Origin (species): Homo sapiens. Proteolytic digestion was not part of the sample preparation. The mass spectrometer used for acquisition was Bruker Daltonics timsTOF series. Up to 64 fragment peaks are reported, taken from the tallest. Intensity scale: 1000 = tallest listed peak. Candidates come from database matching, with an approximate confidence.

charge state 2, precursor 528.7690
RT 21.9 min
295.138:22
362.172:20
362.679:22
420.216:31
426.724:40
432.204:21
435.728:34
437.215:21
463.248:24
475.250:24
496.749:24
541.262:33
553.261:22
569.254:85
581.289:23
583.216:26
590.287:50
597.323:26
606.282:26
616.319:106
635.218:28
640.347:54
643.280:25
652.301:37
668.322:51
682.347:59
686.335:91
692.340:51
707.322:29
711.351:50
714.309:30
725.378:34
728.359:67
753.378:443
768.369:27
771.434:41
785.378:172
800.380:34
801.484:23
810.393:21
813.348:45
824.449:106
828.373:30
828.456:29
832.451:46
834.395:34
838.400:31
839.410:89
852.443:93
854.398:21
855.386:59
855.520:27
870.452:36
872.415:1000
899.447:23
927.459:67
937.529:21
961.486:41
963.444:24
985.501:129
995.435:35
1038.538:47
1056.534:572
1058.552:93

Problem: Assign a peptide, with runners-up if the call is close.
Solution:
1. ALSGMRHVW, very high, 99%

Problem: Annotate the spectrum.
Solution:
597.323	y_4
728.359	y_5
785.378	y_6
872.415	y_7
985.501	y_8
616.319	b_6
753.378	b_7
852.443	b_8
426.724	b_8^2
854.398	y_7-18
855.386	y_7-17
725.378	a_7
824.449	a_8
1056.534	p
432.204	int. SGMR

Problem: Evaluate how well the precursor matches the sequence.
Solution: Theoretical m/z 528.7740; mass error -9.5 ppm.

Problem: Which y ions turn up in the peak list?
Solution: y4, y5, y6, y7 and y8.

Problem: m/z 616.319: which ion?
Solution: The identity of the m/z 616.319 peak is b_6: the first 6 residues (ALSGMR), charge 1+.